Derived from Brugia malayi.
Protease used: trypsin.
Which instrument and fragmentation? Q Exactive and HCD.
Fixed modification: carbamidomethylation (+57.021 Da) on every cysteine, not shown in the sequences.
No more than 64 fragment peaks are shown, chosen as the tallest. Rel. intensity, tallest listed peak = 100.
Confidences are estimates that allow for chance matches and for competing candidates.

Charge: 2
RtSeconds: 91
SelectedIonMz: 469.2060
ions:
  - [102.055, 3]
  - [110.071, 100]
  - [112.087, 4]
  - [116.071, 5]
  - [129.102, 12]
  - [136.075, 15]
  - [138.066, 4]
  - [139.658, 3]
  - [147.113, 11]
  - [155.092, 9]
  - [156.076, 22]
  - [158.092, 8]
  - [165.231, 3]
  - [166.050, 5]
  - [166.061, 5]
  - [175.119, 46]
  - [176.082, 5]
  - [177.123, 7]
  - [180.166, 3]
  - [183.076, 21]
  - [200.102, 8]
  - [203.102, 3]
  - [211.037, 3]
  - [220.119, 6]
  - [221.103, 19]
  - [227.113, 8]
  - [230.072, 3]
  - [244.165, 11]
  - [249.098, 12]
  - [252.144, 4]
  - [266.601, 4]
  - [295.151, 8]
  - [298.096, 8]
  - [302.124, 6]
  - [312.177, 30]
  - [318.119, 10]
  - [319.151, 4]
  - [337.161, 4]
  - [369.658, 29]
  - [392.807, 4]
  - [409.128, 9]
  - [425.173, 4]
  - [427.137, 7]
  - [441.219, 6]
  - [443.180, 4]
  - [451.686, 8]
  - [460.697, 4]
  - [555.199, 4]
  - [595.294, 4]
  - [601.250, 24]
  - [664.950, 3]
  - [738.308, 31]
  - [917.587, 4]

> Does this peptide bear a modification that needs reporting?
Modifications to report: none.

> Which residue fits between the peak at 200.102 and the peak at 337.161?
gap=137.059; residue=histidine (H); residue mass=137.059

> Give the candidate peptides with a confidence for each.
AQHCEHR [almost certain, 98%]

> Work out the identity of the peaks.
175.119: y1, 312.177: y2, 441.219: y3, 601.250: y4, 738.308: y5, 369.658: y5^2, 200.102: b2, 337.161: b3, 249.098: b4^2, 158.092: y1-NH3, 295.151: y2-NH3, 425.173: y6-NH3^2, 183.076: b2-NH3, 319.151: b3-H2O, 298.096: int(HC), 409.128: int(HCE-H2O), 427.137: int(HCE), 555.199: int(QHCE), 102.055: imm. E, 110.071: imm. H, 112.087: imm. R-NH3

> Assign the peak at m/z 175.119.
Peak at m/z 175.119, assigned y1: the last residue (R), charge 1+.

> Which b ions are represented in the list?
b2, b3 and b4.

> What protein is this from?
Glutamate dehydrogenase (bma-gdh-1.2, A0A0K0JY49), residues 108 to 114.

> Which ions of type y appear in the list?
y1, y2, y3, y4 and y5.